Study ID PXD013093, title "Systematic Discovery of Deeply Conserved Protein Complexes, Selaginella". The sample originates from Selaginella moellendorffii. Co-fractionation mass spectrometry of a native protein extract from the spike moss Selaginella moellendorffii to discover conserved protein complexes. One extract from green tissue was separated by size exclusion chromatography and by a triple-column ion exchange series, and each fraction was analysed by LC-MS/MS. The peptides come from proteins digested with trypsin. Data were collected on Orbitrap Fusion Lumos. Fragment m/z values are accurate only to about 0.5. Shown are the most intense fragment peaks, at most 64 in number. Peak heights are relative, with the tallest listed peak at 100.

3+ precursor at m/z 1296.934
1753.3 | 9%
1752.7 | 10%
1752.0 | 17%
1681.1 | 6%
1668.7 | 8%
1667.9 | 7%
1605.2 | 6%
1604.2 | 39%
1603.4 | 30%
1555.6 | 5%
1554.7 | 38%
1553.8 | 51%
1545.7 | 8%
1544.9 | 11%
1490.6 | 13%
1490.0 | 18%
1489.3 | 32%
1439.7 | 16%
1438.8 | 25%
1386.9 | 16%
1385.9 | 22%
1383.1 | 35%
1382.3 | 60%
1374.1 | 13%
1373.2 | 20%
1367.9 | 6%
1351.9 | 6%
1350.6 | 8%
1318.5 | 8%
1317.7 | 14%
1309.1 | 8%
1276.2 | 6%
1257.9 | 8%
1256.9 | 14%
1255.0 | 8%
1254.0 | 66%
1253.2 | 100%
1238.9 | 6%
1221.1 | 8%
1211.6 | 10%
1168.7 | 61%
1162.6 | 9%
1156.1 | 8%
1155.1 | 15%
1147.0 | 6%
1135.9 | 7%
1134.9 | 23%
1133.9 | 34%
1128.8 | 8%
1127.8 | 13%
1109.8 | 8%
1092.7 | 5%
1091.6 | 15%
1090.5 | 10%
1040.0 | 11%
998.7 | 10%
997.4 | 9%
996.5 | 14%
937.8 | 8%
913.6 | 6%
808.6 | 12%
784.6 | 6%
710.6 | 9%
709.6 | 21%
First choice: EEEPAEVETLEEPVETSPVDEQAAM(+15.99)PVEVPEQHAK (prob. 90%)
Formula: C165H258N40O66S
Theoretical neutral mass: 3887.7783 Da
Cleavages seen: 12 of 34
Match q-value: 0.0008
From protein: Uncharacterized protein (SELMODRAFT_443333, D8S0I6)
Location: 1245-1279
Organism: Selaginella moellendorffii
Observed mass: 3887.780 Da
Interpreted peaks:
  709.6 y6
  710.6 y6 M+1
  784.6 b7
  808.6 y7
  913.6 b8
  937.8 y8
  998.7 b18^2+
  1090.5 y20^2+
  1109.8 b10-H2O
  1127.8 b10
  1128.8 b10 M+1
  1133.9 y10
  1134.9 y10 M+1
  1238.9 b11-H2O
  1256.9 b11
  1257.9 b11 M+1
  1351.9 y12
  1367.9 b12-H2O
  1385.9 b12
  1386.9 b12 M+1